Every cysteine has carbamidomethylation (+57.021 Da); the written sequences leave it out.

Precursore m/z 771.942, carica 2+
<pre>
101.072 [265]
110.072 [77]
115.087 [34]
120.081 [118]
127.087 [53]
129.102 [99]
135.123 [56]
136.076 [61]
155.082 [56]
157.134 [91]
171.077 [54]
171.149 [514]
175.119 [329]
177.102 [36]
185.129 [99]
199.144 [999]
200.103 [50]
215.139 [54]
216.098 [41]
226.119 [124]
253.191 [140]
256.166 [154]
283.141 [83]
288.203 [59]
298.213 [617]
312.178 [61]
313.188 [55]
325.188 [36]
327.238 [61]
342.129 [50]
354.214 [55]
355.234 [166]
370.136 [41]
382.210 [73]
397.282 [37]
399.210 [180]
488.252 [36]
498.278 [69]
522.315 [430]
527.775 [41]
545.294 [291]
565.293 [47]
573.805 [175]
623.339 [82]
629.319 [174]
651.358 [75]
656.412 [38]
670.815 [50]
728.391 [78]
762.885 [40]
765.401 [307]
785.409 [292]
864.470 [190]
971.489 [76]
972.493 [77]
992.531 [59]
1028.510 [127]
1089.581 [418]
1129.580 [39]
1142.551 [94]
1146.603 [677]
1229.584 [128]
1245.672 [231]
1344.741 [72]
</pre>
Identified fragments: {"199.144": "b2", "1146.603": "y10", "298.213": "b3", "171.149": "a2", "522.315": "y4", "1089.581": "y9", "175.119": "y1", "765.401": "y6", "545.294": "y9(2+)", "101.072": "imm(Q)", "1245.672": "y11", "864.470": "y7", "573.805": "y10(2+)", "355.234": "internal-VVVG", "256.166": "internal-VVG", "226.119": "internal-PQ", "283.141": "internal-GPQ", "623.339": "y11(2+)", "110.072": "imm(H)", "651.358": "y5", "382.210": "internal-VGPQ", "1344.741": "y12", "992.531": "y8", "288.203": "y2", "155.082": "internal-GP", "127.087": "internal-GP-CO", "565.293": "y10-NH3(2+)", "1129.580": "y10-NH3", "397.282": "b4", "325.188": "internal-PQV", "488.252": "y8-NH3(2+)"}
Putative IDs:
  VVVVGPQVNEPHIR, probability 0.99
Modifications: none
Share of listed intensity explained: 71%
Bonds covered: 11 of 13
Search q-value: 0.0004
Organism: Mus musculus
Observed mass: 1541.869 Da
Termini: one end was not made by the enzyme
Order not shown by the fragments: P11-H12

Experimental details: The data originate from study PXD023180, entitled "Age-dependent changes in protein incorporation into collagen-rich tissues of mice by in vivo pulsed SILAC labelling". Organism: Mus musculus. Sample details: treatment: pulsed SILAC heavy lysine diet. The enzyme used for digestion was trypsin. Precursors were fragmented using HCD.